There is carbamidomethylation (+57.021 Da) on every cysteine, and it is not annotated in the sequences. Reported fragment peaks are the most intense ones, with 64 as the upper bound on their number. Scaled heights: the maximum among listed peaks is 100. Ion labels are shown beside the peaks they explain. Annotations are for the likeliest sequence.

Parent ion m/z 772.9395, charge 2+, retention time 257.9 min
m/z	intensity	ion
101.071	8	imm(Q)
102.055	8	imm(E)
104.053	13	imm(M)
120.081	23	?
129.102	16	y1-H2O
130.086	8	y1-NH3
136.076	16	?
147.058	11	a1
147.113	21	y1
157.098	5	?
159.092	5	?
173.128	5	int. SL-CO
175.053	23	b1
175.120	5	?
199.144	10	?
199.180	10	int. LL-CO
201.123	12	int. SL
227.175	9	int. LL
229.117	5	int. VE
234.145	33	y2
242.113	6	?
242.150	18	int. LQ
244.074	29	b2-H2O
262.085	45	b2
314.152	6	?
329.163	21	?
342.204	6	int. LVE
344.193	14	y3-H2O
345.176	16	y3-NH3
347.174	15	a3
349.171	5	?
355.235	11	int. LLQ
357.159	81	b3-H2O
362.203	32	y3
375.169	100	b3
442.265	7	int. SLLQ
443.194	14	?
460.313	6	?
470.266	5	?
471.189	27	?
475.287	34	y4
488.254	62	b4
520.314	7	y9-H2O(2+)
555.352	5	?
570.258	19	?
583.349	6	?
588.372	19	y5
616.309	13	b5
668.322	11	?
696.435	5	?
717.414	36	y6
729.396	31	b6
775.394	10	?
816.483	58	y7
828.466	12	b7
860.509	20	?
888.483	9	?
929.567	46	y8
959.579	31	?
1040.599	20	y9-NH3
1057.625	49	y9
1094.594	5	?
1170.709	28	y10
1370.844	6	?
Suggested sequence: [+43.0058]-MSLLQLVEILQSK (prob. 0.99)
PTMs: carbamylation on the N-terminus
Formula: C68H121N17O21S
Calculated mass: 1543.8644 Da
Precursor error: +0.1 ppm
Intensity explained: 78%
Bond coverage: 12 of 12
Source protein: Unconventional myosin-Ic (MYO1C, O00159)
Residues: 606-618
Precursor neutral mass: 1543.864 Da
Residues whose order the peaks leave open: none

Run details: The origin of the sample is Homo sapiens. Recorded for this sample: material: cell line; strain: 59M. Digestion was done with trypsin. Precursors were fragmented using HCD.